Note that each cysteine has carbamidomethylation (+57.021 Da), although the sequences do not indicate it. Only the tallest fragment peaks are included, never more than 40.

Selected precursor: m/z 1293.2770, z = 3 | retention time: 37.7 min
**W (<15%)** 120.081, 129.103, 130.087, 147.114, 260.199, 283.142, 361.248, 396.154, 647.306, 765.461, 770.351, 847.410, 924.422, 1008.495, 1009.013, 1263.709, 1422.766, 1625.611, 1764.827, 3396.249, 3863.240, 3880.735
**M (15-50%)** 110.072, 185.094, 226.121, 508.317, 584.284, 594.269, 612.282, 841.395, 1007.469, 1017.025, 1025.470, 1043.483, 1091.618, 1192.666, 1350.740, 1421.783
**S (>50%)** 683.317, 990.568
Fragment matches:
y9: 990.568
y20^2: 1017.025
y13: 1350.740
y11: 1192.666
y4: 508.317
PQ internal: 226.121
Imm-H: 110.072
y14: 1421.783
y10: 1091.618
y1-H2O: 129.103
y1-NH3: 130.087
y12: 1263.709
y7: 765.461
y3: 361.248
y2: 260.199
y1: 147.114
Imm-F: 120.081
GPQ internal: 283.142
Call: (+42.01)-DECFETGPQGGVANAAAKTTASNHASATTPQGSLFTLK (85%)
Elemental formula: C164H257N47O60S
Precursor mass error: -3.4 ppm
Bond coverage: 12 of 37
Organism: Homo sapiens

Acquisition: The sample was sourced from Homo sapiens. The spectra were recorded with HCD fragmentation.